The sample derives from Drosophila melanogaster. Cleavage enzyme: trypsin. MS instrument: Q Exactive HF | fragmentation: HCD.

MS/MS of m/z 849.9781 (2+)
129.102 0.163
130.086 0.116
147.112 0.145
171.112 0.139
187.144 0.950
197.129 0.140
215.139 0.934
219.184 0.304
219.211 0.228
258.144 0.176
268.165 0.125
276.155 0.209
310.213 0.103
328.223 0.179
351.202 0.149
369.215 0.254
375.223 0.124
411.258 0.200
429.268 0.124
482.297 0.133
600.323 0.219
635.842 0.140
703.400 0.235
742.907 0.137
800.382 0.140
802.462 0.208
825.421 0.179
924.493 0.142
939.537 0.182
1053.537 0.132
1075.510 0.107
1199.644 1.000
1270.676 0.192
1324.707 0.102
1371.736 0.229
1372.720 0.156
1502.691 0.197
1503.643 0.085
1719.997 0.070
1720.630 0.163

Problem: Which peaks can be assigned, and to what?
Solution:
  147.112 y1 +K
  276.155 y2 +E
  375.223 y3 +V
  703.400 y6 +TNL
  802.462 y7 +V
  1199.644 y10 +PYH
  600.323 y10(2+)
  1270.676 y11 +A
  635.842 y11(2+)
  1371.736 y12 +T
  742.907 y13(2+) +L
  215.139 b2 +TL
  328.223 b3 +L
  429.268 b4 +T
  1324.707 b12
  129.102 y1-H2O
  130.086 y1-NH3
  258.144 y2-H2O
  197.129 b2-H2O
  310.213 b3-H2O
  411.258 b4-H2O
  482.297 b5-H2O
  187.144 a2

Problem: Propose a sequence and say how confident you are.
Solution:
1) TLLTAPYHVTNLVEK (prob. 99%)

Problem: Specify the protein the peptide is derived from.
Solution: RE14391p (Sec63, Q9VS57), residues 656 to 670.